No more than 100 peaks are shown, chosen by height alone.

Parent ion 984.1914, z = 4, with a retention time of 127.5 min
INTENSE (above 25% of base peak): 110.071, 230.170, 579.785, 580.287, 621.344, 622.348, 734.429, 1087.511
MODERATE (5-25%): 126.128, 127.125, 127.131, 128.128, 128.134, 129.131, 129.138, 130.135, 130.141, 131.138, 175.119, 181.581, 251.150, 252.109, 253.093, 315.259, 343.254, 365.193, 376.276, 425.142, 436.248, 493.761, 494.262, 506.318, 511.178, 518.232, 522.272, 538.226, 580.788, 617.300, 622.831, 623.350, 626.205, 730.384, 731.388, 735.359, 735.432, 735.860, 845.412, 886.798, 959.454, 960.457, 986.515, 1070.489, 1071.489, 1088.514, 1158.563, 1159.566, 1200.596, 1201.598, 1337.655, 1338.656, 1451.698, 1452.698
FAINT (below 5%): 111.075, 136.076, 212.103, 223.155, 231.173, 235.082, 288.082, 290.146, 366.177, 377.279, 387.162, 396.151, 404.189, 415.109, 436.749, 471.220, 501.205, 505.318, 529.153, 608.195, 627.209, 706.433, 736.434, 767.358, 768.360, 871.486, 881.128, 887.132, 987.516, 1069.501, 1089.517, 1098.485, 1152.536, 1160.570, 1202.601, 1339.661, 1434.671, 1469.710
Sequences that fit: {"(tmt)-IYDIHDGDIM(ox)DPNS(ph)DDDIINHIQNDIVNNDR": "confident"}
Modified residues: a TMT 6/10/11-plex tag on the N-terminus, oxidation on M10 and phosphorylation on S14
Elemental formula: C158[13C]4H251N45[15N]O64PS
Calculated monoisotopic mass: 3932.7363 Da
Explained intensity: 88%
Cleavages seen: 21 of 30
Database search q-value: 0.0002
Interpreted peaks:
- immonium H, 110.071
- immonium H isotope, 111.075
- reporter ion, 126.128
- reporter ion, 127.125
- reporter ion, 127.131
- reporter ion, 128.128
- reporter ion, 128.134
- reporter ion, 129.131
- reporter ion, 129.138
- reporter ion, 130.135
- reporter ion, 130.141
- reporter ion, 131.138
- immonium Y, 136.076
- y1, 175.119
- int. PN, 212.103
- int. IH-28, 223.155
- tag ion, 230.170
- tag ion isotope, 231.173
- int. IH, 251.150
- int. NH, 252.109
- int. HD, 253.093
- int. DGD, 288.082
- y2, 290.146
- a1, 315.259
- b1, 343.254
- int. INH, 365.193
- int. DIH, 366.177
- y3-17, 387.162
- y3, 404.189
- int. HDGD, 425.142
- b5(2+), 436.248
- b5(2+) isotope, 436.749
- int. IQND, 471.220
- b6(2+), 493.761
- b6(2+) isotope, 494.262
- y4-17, 501.205
- b2, 506.318
- y4, 518.232
- b7(2+), 522.272
- b8(2+), 579.785
- b8(2+) isotope, 580.287
- b8(2+) 2nd isotope, 580.788
- y5, 617.300
- b3, 621.344
- b3 isotope, 622.348
- b3 2nd isotope, 623.350
- a4, 706.433
- y6, 730.384
- y6 isotope, 731.388
- b4, 734.429
- b4 isotope, 735.432
- b4 2nd isotope, 736.434
- b11(2+), 767.358
- y7, 845.412
- b5, 871.486
- y8, 959.454
- y8 isotope, 960.457
- b6, 986.515
- b6 isotope, 987.516
- y9-18, 1069.501
- y9-17, 1070.489
- y9-17 isotope, 1071.489
- y9, 1087.511
- y9 isotope, 1088.514
- y9 2nd isotope, 1089.517
- b8, 1158.563
- b8 isotope, 1159.566
- b8 2nd isotope, 1160.570
- y10, 1200.596
- y10 isotope, 1201.598
- y10 2nd isotope, 1202.601
- y11, 1337.655
- y11 isotope, 1338.656
- y11 2nd isotope, 1339.661
- y12-17, 1434.671
- y12, 1451.698
- y12 isotope, 1452.698
- b11-64, 1469.710

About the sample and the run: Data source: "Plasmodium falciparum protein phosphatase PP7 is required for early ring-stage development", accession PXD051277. Species: Plasmodium falciparum 3D7. The sample: strain: 3D7 DiCre PP7-HA:loxP; material: schizonts (saponin-lysed parasite pellet); medium: RPMI 1640 with Albumax II in human erythrocytes; extract: SMOAC phosphopeptide enrichment, basic reversed-phase fractionation; tmt channels: vehicle (DMSO) vs rapamycin-induced PP7 disruption, 5 each; fraction: fraction 4. The sample was digested using trypsin. Instrument and fragmentation method: Orbitrap Eclipse, HCD.